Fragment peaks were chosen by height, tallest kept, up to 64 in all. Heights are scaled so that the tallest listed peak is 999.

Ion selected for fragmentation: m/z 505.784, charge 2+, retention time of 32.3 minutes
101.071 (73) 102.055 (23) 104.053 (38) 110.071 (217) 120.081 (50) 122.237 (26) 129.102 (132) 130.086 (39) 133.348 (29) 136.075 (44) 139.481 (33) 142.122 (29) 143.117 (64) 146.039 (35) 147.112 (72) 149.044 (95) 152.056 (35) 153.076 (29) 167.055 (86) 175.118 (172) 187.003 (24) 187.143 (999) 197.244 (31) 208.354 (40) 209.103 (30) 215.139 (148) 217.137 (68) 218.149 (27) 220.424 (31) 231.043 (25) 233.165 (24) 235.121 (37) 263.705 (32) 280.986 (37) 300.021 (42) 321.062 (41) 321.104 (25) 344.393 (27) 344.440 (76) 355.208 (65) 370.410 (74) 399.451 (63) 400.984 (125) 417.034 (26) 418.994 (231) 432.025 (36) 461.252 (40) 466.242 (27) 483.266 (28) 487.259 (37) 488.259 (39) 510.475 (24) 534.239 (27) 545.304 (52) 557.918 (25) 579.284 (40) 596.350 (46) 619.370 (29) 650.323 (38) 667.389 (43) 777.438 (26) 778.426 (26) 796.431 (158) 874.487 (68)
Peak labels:
187.143	a2
110.071	imm(H)
796.431	y7
215.139	b2
129.102	y1-H2O
101.071	imm(Q)
147.112	y1
355.208	y3
596.350	y5
667.389	y6
130.086	y1-NH3
209.103	int. HA
483.266	y4
466.242	y4-NH3
218.149	y2
778.426	y7-H2O
102.055	imm(E)
Interpretation: TIEAIQHAK, 99%
PTMs: none
Elemental formula: C44H75N13O14
Monoisotopic mass: 1009.5556 Da
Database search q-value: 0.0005
Protein: Translation initiation factor IF-2 (infB, P0A706)
Neutral mass: 1009.553 Da
Order not shown by the fragments: T1-I2

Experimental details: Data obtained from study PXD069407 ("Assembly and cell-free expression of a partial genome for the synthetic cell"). The sample: material: cell-free expression reaction (PURE system); time: 16 h at 37 °C; extract: tryptic digest. Protease used: trypsin. For these measurements the instrument was Q Exactive.